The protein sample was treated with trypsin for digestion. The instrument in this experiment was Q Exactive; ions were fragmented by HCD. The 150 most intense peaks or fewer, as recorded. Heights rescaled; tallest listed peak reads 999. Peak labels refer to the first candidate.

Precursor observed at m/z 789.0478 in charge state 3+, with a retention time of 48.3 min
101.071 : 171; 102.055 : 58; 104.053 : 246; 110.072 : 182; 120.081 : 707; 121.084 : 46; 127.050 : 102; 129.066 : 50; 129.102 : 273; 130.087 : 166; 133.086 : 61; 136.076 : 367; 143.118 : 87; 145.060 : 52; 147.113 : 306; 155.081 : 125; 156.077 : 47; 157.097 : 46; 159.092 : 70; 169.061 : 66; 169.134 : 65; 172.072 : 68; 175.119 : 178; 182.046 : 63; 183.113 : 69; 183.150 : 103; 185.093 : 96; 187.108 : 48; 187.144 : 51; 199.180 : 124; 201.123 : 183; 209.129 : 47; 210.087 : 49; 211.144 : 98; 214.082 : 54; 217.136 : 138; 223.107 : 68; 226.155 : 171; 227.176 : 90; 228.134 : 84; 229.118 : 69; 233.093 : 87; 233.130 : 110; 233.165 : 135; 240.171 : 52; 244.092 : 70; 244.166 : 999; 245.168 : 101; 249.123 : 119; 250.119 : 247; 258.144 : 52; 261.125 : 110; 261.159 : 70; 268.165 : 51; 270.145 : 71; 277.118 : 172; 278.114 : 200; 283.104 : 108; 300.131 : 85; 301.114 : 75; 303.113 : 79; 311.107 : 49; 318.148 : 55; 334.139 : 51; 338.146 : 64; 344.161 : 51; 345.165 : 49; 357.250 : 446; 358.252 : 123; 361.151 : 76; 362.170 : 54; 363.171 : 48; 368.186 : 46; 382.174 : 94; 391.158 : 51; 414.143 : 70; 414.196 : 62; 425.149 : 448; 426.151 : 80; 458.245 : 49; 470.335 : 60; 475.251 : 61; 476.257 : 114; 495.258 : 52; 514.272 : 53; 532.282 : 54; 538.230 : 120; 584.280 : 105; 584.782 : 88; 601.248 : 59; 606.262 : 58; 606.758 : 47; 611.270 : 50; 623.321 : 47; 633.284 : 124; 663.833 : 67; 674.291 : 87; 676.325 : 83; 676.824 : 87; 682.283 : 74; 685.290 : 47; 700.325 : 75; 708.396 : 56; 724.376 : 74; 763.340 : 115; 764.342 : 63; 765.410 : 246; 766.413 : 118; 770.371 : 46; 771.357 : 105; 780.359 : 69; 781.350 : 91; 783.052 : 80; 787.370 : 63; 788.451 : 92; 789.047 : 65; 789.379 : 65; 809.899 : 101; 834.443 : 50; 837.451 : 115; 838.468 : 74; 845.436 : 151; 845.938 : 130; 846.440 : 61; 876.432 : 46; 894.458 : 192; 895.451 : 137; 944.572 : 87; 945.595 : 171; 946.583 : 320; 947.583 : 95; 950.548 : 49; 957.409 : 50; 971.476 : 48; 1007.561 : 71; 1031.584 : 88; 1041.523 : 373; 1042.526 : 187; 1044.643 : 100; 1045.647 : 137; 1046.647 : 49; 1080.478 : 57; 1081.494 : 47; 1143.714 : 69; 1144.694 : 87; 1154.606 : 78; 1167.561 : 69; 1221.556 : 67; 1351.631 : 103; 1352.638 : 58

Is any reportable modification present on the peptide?
Yes, this peptide carries oxidation on M3.

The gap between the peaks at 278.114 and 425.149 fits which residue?
The spacing of 147.035 matches methionine (M) with oxidation, whose residue mass is 147.035.

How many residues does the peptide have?
21 residues.

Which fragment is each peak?
y1+ +K (147.113); y2+ +P (244.166); y3+ +L (357.250); y6+ +TSY (708.396); y7+ +G (765.410); y8+ +E (894.458); y9+ +F (1041.523); y10+ +L (1154.606); b2+ +NY (278.114); b3+ +M(ox) (425.149); b4+ +I (538.230); b6+ +GS (682.283); b7+ +V (781.350); b10+ +QGN (1080.478); y1-H2O+ (129.102); y1-NH3+ (130.087); y2-H2O+ (226.155); b3-CH4SO+ (361.151); b7-H2O+ (763.340); a2+ (250.119); parent-H2O+++ (783.052); parent+++ (789.047); int GS-H2O (127.050); int GS (145.060); int GN (172.072); int LP-CO (183.150); int SV (187.108); int LP (211.144); int VQ (228.134); int M(ox)I-CO (233.130); int LF-CO (233.165); int FE-CO (249.123); int IGS (258.144); int M(ox)I (261.125); int LF (261.159); int FE (277.118); int QGN (300.131); int GNM (303.113); int YM(ox) (311.107); int M(ox)IG (318.148); int FEG (334.139); Imm-Q (101.071); Imm-E (102.055); Imm-M (104.053); Imm-F (120.081); Imm-Y (136.076); Imm-F 13C (121.084); y2+ 13C (245.168); y3+ 13C (358.252); b3+ 13C (426.151); b7-H2O+ 13C (764.342); y7+ 13C (766.413); parent+++ 13C (789.379); y9+ 13C (1042.526)

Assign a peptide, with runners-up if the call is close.
NYM(ox)IGSVQGNMLFEGTSYLPK
Match probability: 99%